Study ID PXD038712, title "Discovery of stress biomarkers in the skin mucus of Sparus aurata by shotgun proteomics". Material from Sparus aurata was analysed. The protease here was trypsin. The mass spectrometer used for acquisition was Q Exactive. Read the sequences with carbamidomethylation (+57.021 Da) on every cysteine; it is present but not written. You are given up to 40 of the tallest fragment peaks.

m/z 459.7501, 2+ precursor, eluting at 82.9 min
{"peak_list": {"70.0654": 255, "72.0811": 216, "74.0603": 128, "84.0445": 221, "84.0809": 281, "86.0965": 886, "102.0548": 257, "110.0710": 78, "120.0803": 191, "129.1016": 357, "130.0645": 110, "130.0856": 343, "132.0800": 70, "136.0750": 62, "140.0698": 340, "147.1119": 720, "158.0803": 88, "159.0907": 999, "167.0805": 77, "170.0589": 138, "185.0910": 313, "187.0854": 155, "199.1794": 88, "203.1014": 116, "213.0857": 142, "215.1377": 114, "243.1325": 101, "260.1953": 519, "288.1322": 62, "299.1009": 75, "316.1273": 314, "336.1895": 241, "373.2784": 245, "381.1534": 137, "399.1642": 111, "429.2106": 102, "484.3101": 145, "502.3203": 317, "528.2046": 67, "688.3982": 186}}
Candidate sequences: {"ETWEILK": 0.99}
Molecular formula: C43H67N9O13 | Precursor error: -0.2 ppm | Matched intensity: 74% | Bonds covered: 5 of 6 | Species: Sparus aurata | Precursor neutral mass: 917.486 Da | Order not shown by the fragments: E1-T2
Annotation: 74.0603 = imm T, 84.0445 = imm E-H2O, 84.0809 = imm K-NH3, 86.0965 = imm L/I, 102.0548 = a1, 129.1016 = y1-H2O, 130.0856 = y1-NH3, 147.1119 = y1, 159.0907 = imm W, 203.1014 = a2, 213.0857 = b2-H2O, 215.1377 = internal EI-CO, 243.1325 = internal EI, 260.1953 = y2, 288.1322 = internal TW, 316.1273 = internal WE, 336.1895 = y5-NH3^2+, 373.2784 = y3, 399.1642 = b3-H2O, 429.2106 = internal WEI, 484.3101 = y4-H2O, 502.3203 = y4, 528.2046 = b4-H2O, 688.3982 = y5